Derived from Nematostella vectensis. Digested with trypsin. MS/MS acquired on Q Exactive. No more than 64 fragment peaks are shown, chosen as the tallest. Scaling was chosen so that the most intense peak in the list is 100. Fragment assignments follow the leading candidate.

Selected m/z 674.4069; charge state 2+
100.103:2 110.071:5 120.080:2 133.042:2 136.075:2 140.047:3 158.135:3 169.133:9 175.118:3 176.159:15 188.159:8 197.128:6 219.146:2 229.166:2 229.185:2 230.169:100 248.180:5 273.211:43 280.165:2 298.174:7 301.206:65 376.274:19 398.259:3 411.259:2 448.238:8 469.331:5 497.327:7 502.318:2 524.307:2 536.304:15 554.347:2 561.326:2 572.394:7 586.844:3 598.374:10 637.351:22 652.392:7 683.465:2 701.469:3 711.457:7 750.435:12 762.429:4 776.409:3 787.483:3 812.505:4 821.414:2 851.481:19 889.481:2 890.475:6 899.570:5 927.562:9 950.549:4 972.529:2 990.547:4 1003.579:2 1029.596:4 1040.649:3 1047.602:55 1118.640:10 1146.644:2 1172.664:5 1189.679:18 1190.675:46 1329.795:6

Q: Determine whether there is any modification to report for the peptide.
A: Yes, the peptide bears a TMT 6/10/11-plex tag on the N-terminus, carbamidomethylation on C7 and a TMT 6/10/11-plex tag on K8.

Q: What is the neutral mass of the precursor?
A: Neutral mass: 1346.799 Da; formula: (m/z − 1.00728) × 2.

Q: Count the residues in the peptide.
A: 8 residues.

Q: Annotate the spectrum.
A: 376.274 -> y(1) +K[+229.1629], 536.304 -> y(2) +C[+57.0215], 637.351 -> y(3) +T, 750.435 -> y(4) +L, 851.481 -> y(5) +T, 950.549 -> y(6) +V, 1047.602 -> y(7) +P, 524.307 -> y(7)++, 301.206 -> b(1) +[+229.1629]-A, 398.259 -> b(2) +P, 497.327 -> b(3) +V, 598.374 -> b(4) +T, 711.457 -> b(5) +L, 812.505 -> b(6) +T, 972.529 -> b(7) +C[+57.0215], 1029.596 -> y(7)-H2O, 273.211 -> a(1), 469.331 -> a(3), 683.465 -> a(5), 169.133 -> int. PV-CO, 197.128 -> int. PV, 280.165 -> int. PVT-H2O, 298.174 -> int. PVT, 411.259 -> int. PVTL, 133.042 -> immonium C(cam), 230.169 -> whole tag

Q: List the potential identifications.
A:
1) [+229.1629]-APVTLTC[+57.0215]K[+229.1629] (0.99)

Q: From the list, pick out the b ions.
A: b1, b2, b3, b4, b5, b6 and b7.

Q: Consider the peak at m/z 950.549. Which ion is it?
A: The peak at m/z 950.549 is assigned to y(6), which represents the last 6 residues (VTLTCK), charge 1+.

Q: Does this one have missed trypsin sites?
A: No.